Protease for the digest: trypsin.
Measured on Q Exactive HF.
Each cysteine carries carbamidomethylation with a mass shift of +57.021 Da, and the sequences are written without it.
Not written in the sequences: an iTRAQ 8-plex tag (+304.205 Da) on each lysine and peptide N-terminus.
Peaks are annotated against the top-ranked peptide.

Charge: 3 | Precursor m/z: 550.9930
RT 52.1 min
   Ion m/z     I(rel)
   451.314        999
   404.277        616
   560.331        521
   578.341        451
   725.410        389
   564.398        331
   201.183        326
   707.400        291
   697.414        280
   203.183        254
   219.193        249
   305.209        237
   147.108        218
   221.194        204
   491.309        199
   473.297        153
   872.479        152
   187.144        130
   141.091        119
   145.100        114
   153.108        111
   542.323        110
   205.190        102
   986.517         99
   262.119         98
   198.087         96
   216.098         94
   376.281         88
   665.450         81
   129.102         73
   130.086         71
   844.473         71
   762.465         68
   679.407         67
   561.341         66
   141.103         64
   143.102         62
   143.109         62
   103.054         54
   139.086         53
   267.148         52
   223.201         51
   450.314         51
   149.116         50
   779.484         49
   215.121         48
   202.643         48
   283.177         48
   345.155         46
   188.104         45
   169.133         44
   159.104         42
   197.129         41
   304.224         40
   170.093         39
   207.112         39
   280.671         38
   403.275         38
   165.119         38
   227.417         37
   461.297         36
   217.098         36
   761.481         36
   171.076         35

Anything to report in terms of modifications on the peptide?
No modification to report.

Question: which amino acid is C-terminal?
Lysine, K.

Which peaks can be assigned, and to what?
y(1) at 451.31; y(2) at 564.40; y(3) at 665.45; y(4) at 779.48; b(1) at 404.28; b(2) at 491.31; b(3) at 578.34; b(4) at 725.41; b(5) at 872.48; b(6) at 986.52; y(4)-H2O at 761.48; y(4)-NH3 at 762.47; b(2)-H2O at 473.30; b(3)-H2O at 560.33; b(4)-H2O at 707.40; a(1) at 376.28; a(4) at 697.41; int. NT-H2O at 198.09; int. NT at 216.10; int. FN at 262.12; cleaved tag at 305.21

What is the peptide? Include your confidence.
1. VSSFFNTLK - high, 99%

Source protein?
Apolipoprotein A-IV (A0A8C2NWY7), residues 480 to 488 (shared; other genes: 1).

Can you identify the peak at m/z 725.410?
At m/z 725.410: b(4), corresponding to the first 4 residues (VSSF), charge 1+.

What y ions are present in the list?
y1, y2, y3 and y4.

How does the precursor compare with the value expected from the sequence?
By calculation the m/z is 550.9940, which means an error of -1.8 ppm.